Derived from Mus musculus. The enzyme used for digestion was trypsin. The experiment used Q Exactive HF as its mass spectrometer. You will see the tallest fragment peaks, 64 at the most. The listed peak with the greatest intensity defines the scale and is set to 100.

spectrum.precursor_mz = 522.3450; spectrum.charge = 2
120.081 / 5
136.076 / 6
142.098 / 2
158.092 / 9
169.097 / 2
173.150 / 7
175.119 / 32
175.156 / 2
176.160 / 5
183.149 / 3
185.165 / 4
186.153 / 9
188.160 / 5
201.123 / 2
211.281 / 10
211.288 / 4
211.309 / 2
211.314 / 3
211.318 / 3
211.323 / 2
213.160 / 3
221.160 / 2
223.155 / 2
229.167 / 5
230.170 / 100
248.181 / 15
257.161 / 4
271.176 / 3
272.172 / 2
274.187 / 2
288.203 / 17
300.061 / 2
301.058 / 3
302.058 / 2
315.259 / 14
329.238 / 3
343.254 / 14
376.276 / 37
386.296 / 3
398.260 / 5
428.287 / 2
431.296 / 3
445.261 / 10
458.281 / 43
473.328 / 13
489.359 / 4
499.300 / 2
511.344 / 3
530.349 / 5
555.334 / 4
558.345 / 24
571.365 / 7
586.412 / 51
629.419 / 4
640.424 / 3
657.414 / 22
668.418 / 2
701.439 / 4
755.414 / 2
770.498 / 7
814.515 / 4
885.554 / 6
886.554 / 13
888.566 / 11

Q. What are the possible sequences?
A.
#1 (+229.16)-GGTLVLVR, near certain

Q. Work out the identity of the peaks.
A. 158.092 = y1-17; 175.119 = y1; 230.170 = tag ion; 257.161 = y2-17; 274.187 = y2; 445.261 = b3; 530.349 = a4; 558.345 = b4; 629.419 = a5; 657.414 = b5; 770.498 = b6

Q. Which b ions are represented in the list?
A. b3, b4, b5 and b6.

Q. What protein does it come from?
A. Sulfate anion transporter 1 (Slc26a1, P58735), residues 11 to 18.

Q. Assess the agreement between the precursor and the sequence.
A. Theory gives m/z 522.3424; the error is then +5.1 ppm.